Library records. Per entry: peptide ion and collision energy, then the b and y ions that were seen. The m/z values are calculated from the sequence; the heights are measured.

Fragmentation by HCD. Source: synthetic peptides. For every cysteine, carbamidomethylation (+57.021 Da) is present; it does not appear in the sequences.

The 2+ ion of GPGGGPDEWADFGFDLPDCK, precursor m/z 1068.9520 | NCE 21
  307.143=47.12 y(2)
  519.223=100.00 y(4)
  538.226=13.40 b(7)
  632.307=45.68 y(5)
  747.334=15.25 y(6)
  853.348=13.15 b(9)
  906.383=32.25 y(15) 2+
  924.385=13.98 b(10)
  934.893=17.85 y(16) 2+
  951.424=28.76 y(8)
  1039.412=17.55 b(11)
  1098.492=25.59 y(9)
  1186.480=16.54 b(12)
  1213.519=26.20 y(10)
  1284.557=24.88 y(11)
  1470.636=15.86 y(12)
  1505.597=21.95 b(15)
  1618.681=31.88 b(16)

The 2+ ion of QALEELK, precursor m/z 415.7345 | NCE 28
  147.113=48.54 y(1)
  200.103=10.74 b(2)
  260.197=66.46 y(2)
  313.187=4.14 b(3)
  316.187=38.67 y(5) 2+
  351.705=5.18 y(6) 2+
  389.239=36.82 y(3)
  518.282=100.00 y(4)
  571.272=1.50 b(5)
  631.366=68.51 y(5)
  684.356=1.62 b(6)
  702.403=21.01 y(6)

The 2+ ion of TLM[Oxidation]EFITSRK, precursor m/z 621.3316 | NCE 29
  147.113=17.81 y(1)
  215.139=38.38 b(2)
  303.214=12.40 y(2)
  362.174=10.63 b(3)
  390.246=3.19 y(3)
  491.217=8.30 b(4)
  491.294=32.98 y(4)
  514.266=100.00 y(8) 2+
  570.808=16.19 y(9) 2+
  604.378=34.59 y(5)
  638.285=3.89 b(5)
  751.446=42.16 y(6)
  880.489=55.71 y(7)
  1027.524=44.63 y(8)

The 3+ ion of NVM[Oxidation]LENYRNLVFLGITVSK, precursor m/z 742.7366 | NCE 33
  147.113=28.17 y(1)
  214.119=37.84 b(2)
  234.145=47.51 y(2)
  333.213=15.78 y(3)
  361.154=36.57 b(3)
  434.261=39.48 y(4)
  474.238=4.52 b(4)
  518.748=7.98 b(8) 2+
  547.345=4.93 y(5)
  575.769=14.55 b(9) 2+
  603.281=4.55 b(5)
  604.366=58.30 y(6)
  632.311=15.11 b(10) 2+
  673.911=9.20 y(12) 2+
  681.845=5.51 b(11) 2+
  717.451=30.03 y(7)
  755.443=11.05 y(13) 2+
  812.464=18.47 y(14) 2+
  864.519=55.57 y(8)
  876.986=50.39 y(15) 2+
  933.528=73.63 y(16) 2+
  963.587=24.00 y(9)
  1007.046=100.00 y(17) 2+
  1036.488=8.93 b(8)
  1056.580=4.74 y(18) 2+
  1362.683=8.56 b(11)

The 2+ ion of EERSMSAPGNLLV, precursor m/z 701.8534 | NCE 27
  231.170=21.80 y(2)
  344.254=1.27 y(3)
  530.230=30.54 b(10) 2+
  586.772=100.00 b(11) 2+
  612.372=25.51 y(6)
  633.266=4.84 b(5)
  643.314=13.39 b(12) 2+
  720.298=3.96 b(6)
  791.335=59.38 b(7)
  945.409=4.30 b(9)
  1059.452=29.42 b(10)
  1172.536=39.18 b(11)

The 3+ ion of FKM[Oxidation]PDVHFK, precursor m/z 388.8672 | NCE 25
  147.113=10.59 y(1)
  212.107=2.25 b(3) 2+
  216.124=17.52 y(3) 2+
  265.658=100.00 y(4) 2+
  276.171=34.81 b(2)
  294.181=29.32 y(2)
  318.147=15.71 b(5) 2+
  367.681=1.88 b(6) 2+
  371.698=39.18 y(6) 2+
  423.206=20.84 b(3)
  431.240=33.37 y(3)
  436.210=17.43 b(7) 2+
  445.215=44.56 y(7) 2+
  509.263=61.91 y(8) 2+
  530.309=21.50 y(4)
  635.286=26.03 b(5)
  645.336=12.73 y(5)
  734.354=2.78 b(6)
  742.388=35.62 y(6)
  871.413=2.54 b(7)
  889.424=4.39 y(7)

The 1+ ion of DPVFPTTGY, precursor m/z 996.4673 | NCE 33
  182.081=9.66 y(1)
  213.087=15.38 b(2)
  239.103=8.28 y(2)
  312.155=73.63 b(3)
  340.150=26.86 y(3)
  441.198=9.73 y(4)
  459.224=25.71 b(4)
  538.251=100.00 y(5)
  556.277=2.86 b(5)
  657.324=1.43 b(6)
  685.319=27.12 y(6)
  758.372=1.54 b(7)
  815.393=0.71 b(8)
  881.440=0.42 y(8)

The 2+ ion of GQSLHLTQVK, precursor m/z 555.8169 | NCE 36
  147.113=76.12 y(1)
  186.087=100.00 b(2)
  246.181=47.58 y(2)
  273.119=63.82 b(3)
  363.219=68.31 y(6) 2+
  369.201=4.48 b(7) 2+
  374.240=13.26 y(3)
  386.203=2.66 b(4)
  419.761=11.85 y(7) 2+
  463.277=27.39 y(8) 2+
  475.287=89.11 y(4)
  523.262=32.03 b(5)
  527.306=1.45 y(9) 2+
  588.372=74.17 y(5)
  636.346=29.44 b(6)
  725.430=87.70 y(6)
  737.394=22.05 b(7)
  838.515=21.06 y(7)
  865.453=29.22 b(8)
  925.547=48.07 y(8)
  964.521=8.01 b(9)

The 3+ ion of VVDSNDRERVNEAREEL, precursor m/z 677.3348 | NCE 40
  132.102=54.00 y(1)
  199.144=58.61 b(2)
  314.171=20.11 b(3)
  536.263=26.88 b(9) 2+
  546.288=19.66 y(4)
  558.294=39.35 y(9) 2+
  585.797=8.90 b(10) 2+
  617.325=100.00 y(5)
  622.815=21.47 y(10) 2+
  642.818=16.62 b(11) 2+
  707.339=36.31 b(12) 2+
  742.858=18.81 b(13) 2+
  746.368=22.23 y(6)
  786.374=17.44 b(7)
  860.411=63.54 y(7)
  915.417=13.37 b(8)
  959.479=40.34 y(8)

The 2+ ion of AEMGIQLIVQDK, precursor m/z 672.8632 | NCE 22
  147.113=6.88 y(1)
  201.087=48.19 b(2)
  262.140=16.22 y(2)
  332.127=11.76 b(3)
  389.149=21.25 b(4)
  390.198=30.40 y(3)
  422.250=2.08 y(7) 2+
  478.792=2.74 y(8) 2+
  489.267=56.15 y(4)
  502.233=34.64 b(5)
  572.823=100.00 y(10) 2+
  602.351=31.08 y(5)
  630.292=14.71 b(6)
  637.345=6.03 y(11) 2+
  715.435=35.84 y(6)
  743.376=19.95 b(7)
  843.493=83.59 y(7)
  856.460=22.97 b(8)
  955.528=14.55 b(9)
  956.578=17.32 y(8)
  1013.599=50.44 y(9)
  1083.587=6.60 b(10)
  1144.639=32.57 y(10)
  1198.614=3.04 b(11)

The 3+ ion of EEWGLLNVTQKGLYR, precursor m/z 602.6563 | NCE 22
  175.119=0.70 y(1)
  259.092=16.24 b(2)
  318.695=1.95 y(5) 2+
  338.182=1.07 y(2)
  382.724=1.03 y(6) 2+
  433.248=7.53 y(7) 2+
  445.172=1.99 b(3)
  451.266=0.65 y(3)
  482.782=5.58 y(8) 2+
  502.193=1.20 b(4)
  508.288=3.02 y(4)
  539.804=36.18 y(9) 2+
  596.346=100.00 y(10) 2+
  615.277=1.43 b(5)
  636.383=0.90 y(5)
  652.888=22.88 y(11) 2+
  681.399=81.35 y(12) 2+
  728.361=0.52 b(6)
  764.441=0.60 y(6)
  774.438=46.90 y(13) 2+
  838.960=1.47 y(14) 2+
  842.404=0.13 b(7)
  865.489=1.32 y(7)
  941.473=0.16 b(8)
  964.557=0.35 y(8)
  1078.600=0.44 y(9)
  1191.684=0.16 y(10)

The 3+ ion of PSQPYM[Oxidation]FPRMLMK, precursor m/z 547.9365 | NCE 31
  147.113=33.52 y(1)
  185.092=18.03 b(2)
  278.153=9.70 y(2)
  313.151=10.53 b(3)
  410.203=2.49 b(4)
  461.754=3.29 y(7) 2+
  522.278=2.71 y(4)
  535.271=4.14 y(8) 2+
  616.803=7.98 y(9) 2+
  626.286=4.22 b(10) 2+
  665.329=100.00 y(10) 2+
  678.379=2.13 y(5)
  682.828=6.56 b(11) 2+
  729.359=5.69 y(11) 2+
  772.875=23.41 y(12) 2+
  775.432=12.81 y(6)
  922.500=8.76 y(7)
  1069.536=6.95 y(8)
  1232.599=2.58 y(9)
  1329.652=7.89 y(10)